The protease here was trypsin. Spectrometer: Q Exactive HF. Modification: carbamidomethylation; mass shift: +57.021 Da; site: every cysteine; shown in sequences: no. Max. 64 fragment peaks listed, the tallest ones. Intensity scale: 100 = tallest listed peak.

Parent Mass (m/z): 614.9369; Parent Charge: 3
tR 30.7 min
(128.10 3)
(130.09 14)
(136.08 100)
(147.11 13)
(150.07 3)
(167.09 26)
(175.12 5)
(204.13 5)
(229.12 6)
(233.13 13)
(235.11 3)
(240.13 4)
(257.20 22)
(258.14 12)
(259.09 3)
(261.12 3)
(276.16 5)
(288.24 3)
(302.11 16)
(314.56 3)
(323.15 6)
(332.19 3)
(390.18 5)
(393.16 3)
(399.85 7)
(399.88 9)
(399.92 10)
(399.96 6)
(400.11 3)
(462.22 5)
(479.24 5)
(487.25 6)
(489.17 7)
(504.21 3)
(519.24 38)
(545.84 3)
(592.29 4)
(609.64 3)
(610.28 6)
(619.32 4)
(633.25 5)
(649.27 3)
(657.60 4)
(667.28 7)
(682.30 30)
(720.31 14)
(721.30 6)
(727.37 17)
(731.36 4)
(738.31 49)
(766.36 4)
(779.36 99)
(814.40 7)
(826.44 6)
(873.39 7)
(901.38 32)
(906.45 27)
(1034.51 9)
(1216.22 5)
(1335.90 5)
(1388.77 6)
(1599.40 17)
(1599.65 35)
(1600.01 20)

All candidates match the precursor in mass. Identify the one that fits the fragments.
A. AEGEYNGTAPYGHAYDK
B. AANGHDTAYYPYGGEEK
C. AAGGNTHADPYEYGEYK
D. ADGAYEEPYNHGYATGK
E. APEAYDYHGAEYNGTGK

Pick B, AANGHDTAYYPYGGEEK. A count of matched b and y ions gives 1 for A, 10 for B, 1 for C, 2 for D and 2 for E.

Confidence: almost certain
What each peak is:
y1-NH3: 130.09
imm Y: 136.08
y1: 147.11
int. YP-CO: 233.13
int. AY: 235.11
y2-H2O: 258.14
int. EE: 259.09
int. YP: 261.12
y2: 276.16
y7 2+: 390.18
y4: 462.22
int. PYGGE: 504.21
y5: 519.24
int. PYGGEE: 633.25
b7-H2O: 649.27
b7: 667.28
y6: 682.30
b8-H2O: 720.31
b8: 738.31
y7: 779.36
a9: 873.39
b9: 901.38